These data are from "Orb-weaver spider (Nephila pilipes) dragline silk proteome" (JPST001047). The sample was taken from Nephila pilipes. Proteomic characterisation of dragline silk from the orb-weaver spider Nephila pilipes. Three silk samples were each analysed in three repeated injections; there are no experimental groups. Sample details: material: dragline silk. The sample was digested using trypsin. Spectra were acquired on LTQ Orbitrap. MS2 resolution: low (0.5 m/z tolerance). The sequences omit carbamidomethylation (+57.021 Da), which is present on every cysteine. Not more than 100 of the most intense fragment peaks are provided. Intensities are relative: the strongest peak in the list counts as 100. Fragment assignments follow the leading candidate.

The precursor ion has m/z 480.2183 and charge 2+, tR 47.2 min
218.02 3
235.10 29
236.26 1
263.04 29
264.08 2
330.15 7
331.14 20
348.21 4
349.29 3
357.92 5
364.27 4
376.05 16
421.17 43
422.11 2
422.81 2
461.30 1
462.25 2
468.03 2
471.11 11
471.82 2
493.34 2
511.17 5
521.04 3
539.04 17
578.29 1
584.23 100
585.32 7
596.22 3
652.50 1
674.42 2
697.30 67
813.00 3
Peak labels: 235.10 = a2, 263.04 = b2, 348.21 = a3, 364.27 = y3, 376.05 = b3, 421.17 = y4, 422.11 = y4 isotope, 422.81 = y7++, 471.11 = parent-H2O++, 511.17 = a4, 521.04 = b4-H2O, 539.04 = b4, 578.29 = b5-H2O, 584.23 = y5, 585.32 = y5 isotope, 596.22 = b5, 697.30 = y6
Best match: N[+0.9840]FIYGGCK (almost certain, 99%)
PTMs: deamidation on N1
Molecular formula: C43H62N10O13S
Calculated mass: 958.4219 Da
Explained intensity: 86%
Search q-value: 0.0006
Order taken from the database: G6-K8